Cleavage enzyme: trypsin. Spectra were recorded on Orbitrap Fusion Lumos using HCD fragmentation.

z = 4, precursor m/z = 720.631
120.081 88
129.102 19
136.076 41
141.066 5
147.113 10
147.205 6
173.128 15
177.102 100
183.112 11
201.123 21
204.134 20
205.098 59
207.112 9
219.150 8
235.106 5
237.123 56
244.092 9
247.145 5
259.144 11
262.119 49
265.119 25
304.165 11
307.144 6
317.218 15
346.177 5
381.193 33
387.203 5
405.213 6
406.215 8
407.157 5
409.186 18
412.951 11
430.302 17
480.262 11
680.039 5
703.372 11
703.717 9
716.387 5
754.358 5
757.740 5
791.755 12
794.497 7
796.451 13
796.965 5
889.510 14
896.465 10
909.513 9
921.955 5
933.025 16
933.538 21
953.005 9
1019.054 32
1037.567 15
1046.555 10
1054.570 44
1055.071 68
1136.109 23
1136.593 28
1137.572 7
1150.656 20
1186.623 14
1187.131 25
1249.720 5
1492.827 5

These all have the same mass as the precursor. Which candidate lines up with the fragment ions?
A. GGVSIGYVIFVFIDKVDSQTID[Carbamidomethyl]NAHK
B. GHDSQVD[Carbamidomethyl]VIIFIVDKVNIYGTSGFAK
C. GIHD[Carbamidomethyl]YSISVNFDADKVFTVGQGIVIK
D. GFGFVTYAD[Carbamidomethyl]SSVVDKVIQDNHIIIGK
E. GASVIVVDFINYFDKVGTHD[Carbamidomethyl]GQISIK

D, GFGFVTYAD[Carbamidomethyl]SSVVDKVIQDNHIIIGK.

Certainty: probable, 90%
Interpreted peaks:
120.081 → imm. F
129.102 → y1-18
136.076 → imm. Y
147.113 → y1
173.128 → int(VT-28)
177.102 → a2
183.112 → int(VT-18)
201.123 → int(VT)
204.134 → y2
205.098 → b2
207.112 → int(YA-28)
219.150 → int(FV-28)
235.106 → int(YA)
237.123 → int(TY-28)
244.092 → int(AD[Carbamidomethyl])
247.145 → int(FV)
262.119 → b3
265.119 → int(TY)
304.165 → int(GFV)
317.218 → y3
381.193 → a4
405.213 → int(GFVT)
407.157 → int(YAD[Carbamidomethyl])
409.186 → b4
430.302 → y4
703.372 → y19^3
754.358 → b7-18
757.740 → y20^3
794.497 → y7
796.451 → y14^2
889.510 → y16^2
909.513 → y8
921.955 → b17^2
933.025 → y17^2
1019.054 → y18^2
1037.567 → y9
1054.570 → y19^2
1055.071 → y19^2 isotope
1136.109 → y20^2
1150.656 → y10
1186.623 → y21^2
1187.131 → y21^2 isotope
1249.720 → y11
1492.827 → y13